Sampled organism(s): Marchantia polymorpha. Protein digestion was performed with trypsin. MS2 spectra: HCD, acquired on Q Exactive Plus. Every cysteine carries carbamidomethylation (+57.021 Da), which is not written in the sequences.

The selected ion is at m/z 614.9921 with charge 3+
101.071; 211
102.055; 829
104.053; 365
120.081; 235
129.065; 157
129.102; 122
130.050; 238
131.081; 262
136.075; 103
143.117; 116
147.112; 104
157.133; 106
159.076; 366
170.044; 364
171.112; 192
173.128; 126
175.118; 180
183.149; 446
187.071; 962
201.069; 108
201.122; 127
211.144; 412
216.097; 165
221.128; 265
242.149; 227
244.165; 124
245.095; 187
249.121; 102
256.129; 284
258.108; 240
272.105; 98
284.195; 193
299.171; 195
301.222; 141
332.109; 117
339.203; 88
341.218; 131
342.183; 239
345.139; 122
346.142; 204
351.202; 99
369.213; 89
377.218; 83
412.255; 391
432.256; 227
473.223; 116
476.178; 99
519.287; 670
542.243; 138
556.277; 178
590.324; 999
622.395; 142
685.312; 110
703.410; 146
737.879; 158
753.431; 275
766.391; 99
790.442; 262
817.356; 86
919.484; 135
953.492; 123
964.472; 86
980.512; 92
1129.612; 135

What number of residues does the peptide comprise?
It contains 18 residues.

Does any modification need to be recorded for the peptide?
Yes, the following: oxidation on M6.

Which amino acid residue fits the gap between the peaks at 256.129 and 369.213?
The residue mass of leucine or isoleucine (L/I) is 113.084, which matches the gap of 113.084.

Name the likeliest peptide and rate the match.
SAPLPM[+15.9949]TPLESLASSAVR, probability 99%

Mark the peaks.
590.324 [y6], 102.055 [immonium E], 519.287 [y5], 159.076 [b2], 104.053 [immonium M], 256.129 [b3], 790.442 [y8], 131.081 [a2], 432.256 [y4], 346.142 [internal PM[+15.9949]T], 175.118 [y1], 556.277 [internal PLPM[+15.9949]T], 737.879 [y14²⁺], 703.410 [y7], 919.484 [y9], 1129.612 [y11], 341.218 [a4], 351.202 [b4-H2O], 369.213 [b4]

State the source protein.
Pyruvate kinase (AXG93_626s1010, A0A176W228), residues 514 to 531 (not unique: other genes encoding it, 2).

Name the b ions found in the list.
b2, b3 and b4.